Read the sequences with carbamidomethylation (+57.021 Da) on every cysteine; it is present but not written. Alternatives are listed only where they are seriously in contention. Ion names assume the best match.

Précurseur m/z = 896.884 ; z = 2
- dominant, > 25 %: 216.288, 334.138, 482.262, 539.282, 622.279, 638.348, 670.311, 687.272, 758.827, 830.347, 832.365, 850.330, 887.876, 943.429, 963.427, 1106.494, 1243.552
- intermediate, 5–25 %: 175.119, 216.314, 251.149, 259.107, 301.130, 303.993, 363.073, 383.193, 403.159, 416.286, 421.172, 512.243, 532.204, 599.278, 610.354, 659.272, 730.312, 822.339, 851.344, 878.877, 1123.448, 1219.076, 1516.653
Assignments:
m/z 175.119: y1
m/z 512.243: y4
m/z 599.278: y5
m/z 670.311: y6
m/z 830.347: y7
m/z 943.429: y8
m/z 1106.494: y9
m/z 1243.552: y10
m/z 622.279: y10²⁺
m/z 730.312: y12²⁺
m/z 1516.653: y13
m/z 758.827: y13²⁺
m/z 832.365: y14²⁺
m/z 334.138: b3
m/z 421.172: b4
m/z 687.272: b6
m/z 850.330: b7
m/z 963.427: b8
m/z 1123.448: b9
m/z 259.107: b2-H2O
m/z 403.159: b4-H2O
m/z 532.204: b5-H2O
m/z 822.339: a7
m/z 887.876: prec-H2O²⁺
m/z 301.130: internal-HY
Likeliest peptide: (ac)-SFGSEHYLCASSSYR
Certainty: 0.99
PTMs: acetylation on the N-terminus | Monoisotopic mass: 1791.7522 Da | Share of listed intensity explained: 73% | Protein: Alpha-internexin (INA, Q08DH7) | Organism: Bos taurus

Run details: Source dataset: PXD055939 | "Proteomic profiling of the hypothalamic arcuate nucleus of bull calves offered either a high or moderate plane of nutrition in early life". The sample derives from Bos taurus. Recorded for this sample: material: hypothalamic arcuate nucleus. Digestion of the proteins employed trypsin. The spectra come from Q Exactive HF, and fragmentation was by HCD.